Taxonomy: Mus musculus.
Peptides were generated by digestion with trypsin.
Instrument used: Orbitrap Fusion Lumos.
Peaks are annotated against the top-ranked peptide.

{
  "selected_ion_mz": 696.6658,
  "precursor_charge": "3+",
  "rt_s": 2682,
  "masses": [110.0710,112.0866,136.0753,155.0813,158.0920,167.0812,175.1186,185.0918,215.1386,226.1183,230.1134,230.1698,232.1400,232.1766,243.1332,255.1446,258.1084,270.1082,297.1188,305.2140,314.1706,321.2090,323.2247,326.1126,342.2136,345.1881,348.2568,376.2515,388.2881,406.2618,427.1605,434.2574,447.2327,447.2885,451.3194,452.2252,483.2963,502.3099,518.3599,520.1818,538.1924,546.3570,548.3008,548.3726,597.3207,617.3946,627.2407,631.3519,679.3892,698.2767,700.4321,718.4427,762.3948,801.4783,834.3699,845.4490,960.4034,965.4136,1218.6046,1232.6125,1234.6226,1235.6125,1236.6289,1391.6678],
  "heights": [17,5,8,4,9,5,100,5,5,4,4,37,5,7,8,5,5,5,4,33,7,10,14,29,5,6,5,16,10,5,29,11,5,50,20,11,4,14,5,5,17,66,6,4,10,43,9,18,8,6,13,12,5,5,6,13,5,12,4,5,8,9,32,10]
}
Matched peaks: 175.1186 = y1 +R, 326.1126 = y2 +C[Trioxidation], 427.1605 = y3 +T, 627.2407 = y5 +AE, 698.2767 = y6 +A, 376.2515 = b1 +[TMTpro]-A, 447.2885 = b2 +A, 546.3570 = b3 +V, 617.3946 = b4 +A, 718.4427 = b5 +T, 158.0920 = y1-17, 538.1924 = y4-18, 700.4321 = b5-18, 801.4783 = b6-18, 348.2568 = a1, 518.3599 = a3, 230.1134 = internal TQ, 258.1084 = internal EQ, 112.0866 = immonium R-17, 305.2140 = tag ion
ID: [TMTpro]-AAVATTQGEQEAAETC[Trioxidation]R (confidence 0.90)
Mass error: -0.3 ppm
Backbone bonds with an ion: 10 of 16
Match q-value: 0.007
Protein match: Nucleolar complex protein 2 homolog (Noc2l, Q9WV70)
Observed mass: 2086.976 Da
Order not shown by the fragments: T6-E11, A13-E14